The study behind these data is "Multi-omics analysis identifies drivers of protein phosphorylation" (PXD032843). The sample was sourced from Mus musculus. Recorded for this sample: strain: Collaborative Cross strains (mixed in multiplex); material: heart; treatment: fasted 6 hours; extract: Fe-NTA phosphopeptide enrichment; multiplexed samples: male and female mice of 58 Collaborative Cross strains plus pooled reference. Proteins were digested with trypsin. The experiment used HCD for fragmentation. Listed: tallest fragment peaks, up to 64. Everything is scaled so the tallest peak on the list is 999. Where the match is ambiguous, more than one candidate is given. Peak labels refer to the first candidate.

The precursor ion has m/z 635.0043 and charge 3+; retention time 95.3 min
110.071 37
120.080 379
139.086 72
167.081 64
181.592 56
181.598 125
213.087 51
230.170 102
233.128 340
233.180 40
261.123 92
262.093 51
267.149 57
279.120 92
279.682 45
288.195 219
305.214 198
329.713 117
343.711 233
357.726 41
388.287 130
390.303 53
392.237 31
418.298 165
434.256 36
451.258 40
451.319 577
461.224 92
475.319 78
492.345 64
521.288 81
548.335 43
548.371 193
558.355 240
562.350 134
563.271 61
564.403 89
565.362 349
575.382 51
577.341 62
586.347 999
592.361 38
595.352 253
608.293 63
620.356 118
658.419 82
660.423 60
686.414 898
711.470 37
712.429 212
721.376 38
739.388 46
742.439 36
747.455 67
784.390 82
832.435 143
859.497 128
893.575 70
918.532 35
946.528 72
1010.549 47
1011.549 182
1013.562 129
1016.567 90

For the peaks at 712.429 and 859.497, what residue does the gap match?
The residue mass of phenylalanine (F) is 147.068, which matches the gap of 147.068.

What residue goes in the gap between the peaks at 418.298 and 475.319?
The peaks are 57.021 apart, matching glycine (G) with residue mass 57.021.

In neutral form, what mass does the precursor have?
First m/z − 1.00728, then × 3: 1901.991 Da.

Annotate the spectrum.
y1+ +K(+304.21) (451.319) | y2+ +N (565.362) | y3+ +F (712.429) | y4+ +F (859.497) | b1+ +(+304.21)-L (418.298) | b2+ +G (475.319) | b4+ +T(+79.97)Q (784.390) | y2-NH3+ (548.335) | b3-H3PO4+ (558.355) | b4-H3PO4+ (686.414) | b6-H3PO4+ (946.528) | a1+ (390.303) | immonium F (120.080) | tag ion (305.214)

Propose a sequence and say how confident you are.
  (+304.21)-LGT(+79.97)QPYFFNK(+304.21) | confident

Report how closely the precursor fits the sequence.
m/z (calc) = 635.0052; error = -1.4 ppm.